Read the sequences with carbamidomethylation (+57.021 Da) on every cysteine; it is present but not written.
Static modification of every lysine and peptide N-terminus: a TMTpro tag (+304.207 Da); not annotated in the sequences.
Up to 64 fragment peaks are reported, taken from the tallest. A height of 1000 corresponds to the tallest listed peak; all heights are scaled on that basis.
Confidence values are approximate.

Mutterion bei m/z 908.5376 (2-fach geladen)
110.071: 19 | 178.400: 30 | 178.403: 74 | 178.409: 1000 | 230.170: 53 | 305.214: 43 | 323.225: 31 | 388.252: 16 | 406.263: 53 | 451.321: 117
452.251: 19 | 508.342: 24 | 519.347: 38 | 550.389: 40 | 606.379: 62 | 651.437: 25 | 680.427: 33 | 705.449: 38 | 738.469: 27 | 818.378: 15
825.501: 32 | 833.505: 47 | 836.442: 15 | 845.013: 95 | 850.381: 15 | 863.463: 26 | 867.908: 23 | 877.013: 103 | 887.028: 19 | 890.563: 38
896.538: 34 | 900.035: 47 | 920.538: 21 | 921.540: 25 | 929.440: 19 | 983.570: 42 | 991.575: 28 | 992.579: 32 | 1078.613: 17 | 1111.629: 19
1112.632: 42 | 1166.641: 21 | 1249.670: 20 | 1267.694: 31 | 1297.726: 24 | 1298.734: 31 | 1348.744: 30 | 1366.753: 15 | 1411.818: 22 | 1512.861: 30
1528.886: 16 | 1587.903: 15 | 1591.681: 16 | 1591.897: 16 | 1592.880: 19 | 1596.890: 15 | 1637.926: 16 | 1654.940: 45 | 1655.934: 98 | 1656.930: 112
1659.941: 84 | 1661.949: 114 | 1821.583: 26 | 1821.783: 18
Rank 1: TLSVQSASSTVK
Certainty: 99%
Modifications: only the fixed ones
Molecular formula: C66[13C]14H140N16[15N]4O26
Backbone bonds with an ion: 11 of 11
Protein match: MAP7 domain-containing protein 3 (MAP7D3, Q8IWC1)
Location: 548-559
Precursor neutral mass: 1815.061 Da
Peptide ends: one end was not made by the enzyme
Order not fixed by the main ion series: none
Explained peaks: 305.214 -> intact tag; 406.263 -> b1; 451.321 -> y1; 519.347 -> b2; 550.389 -> y2; 606.379 -> b3; 651.437 -> y3; 705.449 -> b4; 738.469 -> y4; 825.501 -> y5; 833.505 -> b5; 896.538 -> y6; 920.538 -> b6; 983.570 -> y7; 991.575 -> b7; 992.579 -> b7 isotope; 1078.613 -> b8; 1111.629 -> y8; 1249.670 -> b10-NH3; 1297.726 -> y10; 1298.734 -> y10 isotope

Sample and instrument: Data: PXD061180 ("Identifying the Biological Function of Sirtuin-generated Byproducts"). The sample analysed here came from Homo sapiens. The sample: strain: HCT116; material: cell lysate; extract: soluble fraction after 48-58 °C heat gradient; multiplexed treatments: water control, O-acetyl-ADP-ribose, ADP-ribose, nicotinamide, NAD, AMP (1 mM each). Cleavage enzyme: trypsin. The peptide ions were fragmented by HCD; the mass spectrometer was Orbitrap Fusion Lumos.